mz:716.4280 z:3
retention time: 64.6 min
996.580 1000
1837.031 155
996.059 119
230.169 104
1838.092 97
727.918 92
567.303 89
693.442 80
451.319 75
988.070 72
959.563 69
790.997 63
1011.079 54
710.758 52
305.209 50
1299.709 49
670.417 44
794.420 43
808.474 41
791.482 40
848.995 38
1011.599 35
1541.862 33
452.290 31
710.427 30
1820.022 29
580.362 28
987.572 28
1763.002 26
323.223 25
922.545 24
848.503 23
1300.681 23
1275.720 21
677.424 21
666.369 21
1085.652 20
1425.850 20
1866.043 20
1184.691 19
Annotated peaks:
ion	m/z
y1	451.319
y2	580.362
y3	693.442
y4	808.474
y6^2	677.424
y8^2	790.997
y9^2	848.503
b1	452.290
b2	567.303
b3	666.369
b6^2	670.417
b7^2	727.918
b9^2	848.995
parent-H2O^3	710.427
parent-NH3^3	710.758
Possible peptides:
1. (+304.21)-FDVQLK(+304.21)DLEK(+304.21)	0.99
PTMs: a TMTpro tag on the N-terminus, a TMTpro tag on K6 and a TMTpro tag on K10; Chemical formula: C80[13C]21H166N16[15N]6O27; Calculated monoisotopic mass: 2146.2819 Da; Precursor error: -9.2 ppm; Share of listed intensity explained: 25%; Backbone bonds with an ion: 8 of 9; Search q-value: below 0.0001; Residues whose order the peaks leave open: L5-K6

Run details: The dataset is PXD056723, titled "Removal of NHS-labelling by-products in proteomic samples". Species listed for the study: Homo sapiens and Bos taurus. Tryptic digests labelled with TMTpro, quenched/treated with Tris, hydroxylamine or methylamine (or methanol, ammonium hydroxide for protein mix, 3 h); channels pooled and phosphopeptides enriched with magnetic Zr IMAC beads; LC-MS/MS on Orbitrap Ascend. Sample details: strain: Expi293; material: cell line tryptic peptides; treatment: Tris quench. The protease here was trypsin. Tandem mass spectra were obtained on Orbitrap Ascend by means of HCD fragmentation.